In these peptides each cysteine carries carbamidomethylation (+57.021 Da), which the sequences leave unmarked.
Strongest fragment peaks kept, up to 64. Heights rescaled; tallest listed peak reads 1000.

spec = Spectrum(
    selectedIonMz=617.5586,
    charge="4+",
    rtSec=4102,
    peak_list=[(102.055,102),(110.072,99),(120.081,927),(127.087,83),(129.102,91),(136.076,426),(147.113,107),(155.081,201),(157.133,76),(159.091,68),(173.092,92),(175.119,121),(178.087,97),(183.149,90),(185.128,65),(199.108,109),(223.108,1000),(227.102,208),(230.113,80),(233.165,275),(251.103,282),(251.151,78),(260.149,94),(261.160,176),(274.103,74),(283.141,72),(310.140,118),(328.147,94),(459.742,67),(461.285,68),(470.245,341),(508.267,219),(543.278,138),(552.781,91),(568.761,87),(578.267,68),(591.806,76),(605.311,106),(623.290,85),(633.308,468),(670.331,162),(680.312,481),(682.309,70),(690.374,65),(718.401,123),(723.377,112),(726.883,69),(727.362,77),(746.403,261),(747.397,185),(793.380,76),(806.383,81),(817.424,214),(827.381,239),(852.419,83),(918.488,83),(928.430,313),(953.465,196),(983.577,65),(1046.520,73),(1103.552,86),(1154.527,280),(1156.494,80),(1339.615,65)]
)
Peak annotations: 175.119: y1+ | 508.267: y3+ | 623.290: y4+ | 680.312: y5+ | 827.381: y6+ | 928.430: y7+ | 1154.527: y9+ | 470.245: b4+ | 633.308: b5+ | 746.403: b6+ | 817.424: b7+ | 918.488: b8+ | 459.742: b8++ | 1046.520: b9+ | 1103.552: b10+ | 568.761: y9-H2O++ | 852.419: y15-H2O++ | 543.278: b10-H2O++ | 591.806: b11-H2O++ | 605.311: a5+ | 718.401: a6+ | 127.087: int(GP-CO) | 155.081: int(GP) | 157.133: int(IA-CO) | 173.092: int(AT) | 185.128: int(IA) | 199.108: int(PE-CO) | 227.102: int(PE) | 230.113: int(TQ) | 283.141: int(QGP) | 310.140: int(PET-H2O) | 328.147: int(PET) | 102.055: immonium E | 120.081: immonium F | 136.076: immonium Y | 159.091: immonium W
Putative peptide: RQNAYIATQGPLPETFGDFWR, very high, 99%
Modified residues: none | Formula: C113H163N31O32 | Mass error: -1.1 ppm | Observed mass: 2466.205 Da

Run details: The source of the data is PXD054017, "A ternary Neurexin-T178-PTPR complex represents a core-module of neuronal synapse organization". The study's record names Mus musculus and Rattus norvegicus. Protease: trypsin.